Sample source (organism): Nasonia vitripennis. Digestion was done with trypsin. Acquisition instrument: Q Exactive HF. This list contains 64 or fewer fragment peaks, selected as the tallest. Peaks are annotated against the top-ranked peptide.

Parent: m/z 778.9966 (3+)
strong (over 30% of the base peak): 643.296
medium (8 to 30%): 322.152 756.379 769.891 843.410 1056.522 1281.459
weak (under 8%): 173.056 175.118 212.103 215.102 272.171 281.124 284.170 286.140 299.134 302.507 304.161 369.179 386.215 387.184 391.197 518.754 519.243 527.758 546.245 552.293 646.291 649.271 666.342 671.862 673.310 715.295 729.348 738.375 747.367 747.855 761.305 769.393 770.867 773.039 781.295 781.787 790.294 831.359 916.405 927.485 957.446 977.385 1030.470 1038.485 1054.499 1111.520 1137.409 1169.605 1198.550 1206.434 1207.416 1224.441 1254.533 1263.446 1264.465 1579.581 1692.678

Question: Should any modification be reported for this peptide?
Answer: Yes, carbamidomethylation on C10 and carbamidomethylation on C18.

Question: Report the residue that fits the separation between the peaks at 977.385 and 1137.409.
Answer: The gap comes to 160.024. The residue that fits is cysteine (C) with carbamidomethylation, residue mass 160.031.

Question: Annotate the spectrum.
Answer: {"y1 +R": 175.118, "y2 +P": 272.171, "y3 +N": 386.215, "y4 +C[Carbamidomethyl]": 546.245, "y5 +P": 643.296, "y5++": 322.152, "y6 +L": 756.379, "y7 +S": 843.410, "y8 +N": 957.446, "y9 +P": 1054.499, "y9++": 527.758, "y10 +G": 1111.520, "y11 +S": 1198.550, "y16++": 916.405, "b2 +DG": 173.056, "b7": 761.305, "b9 +SE": 977.385, "b10 +C[Carbamidomethyl]": 1137.409, "b11 +S": 1224.441, "b12 +G": 1281.459, "b15 +PNS": 1579.581, "b15++": 790.294, "b16 +L": 1692.678, "y9-H2O++": 518.754, "y9-NH3++": 519.243, "b11-H2O": 1206.434, "b11-NH3": 1207.416, "b12-H2O": 1263.446, "b15-H2O++": 781.295, "b15-NH3++": 781.787, "int(PN)": 212.103, "int(PNS-H2O)": 281.124, "int(PNS)": 299.134}

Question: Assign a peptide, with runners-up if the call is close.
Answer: DGSDETRSEC[Carbamidomethyl]SGPNSLPC[Carbamidomethyl]NPR
Est. probability: 99%
Could also be: -
Looks chimeric with: VDATIESDLAEKHK (2+, m/z 778.40): b2 215.102, y2 284.170, b3 286.140, b4 387.184, y8 927.485, y9 1056.522, y10 1169.605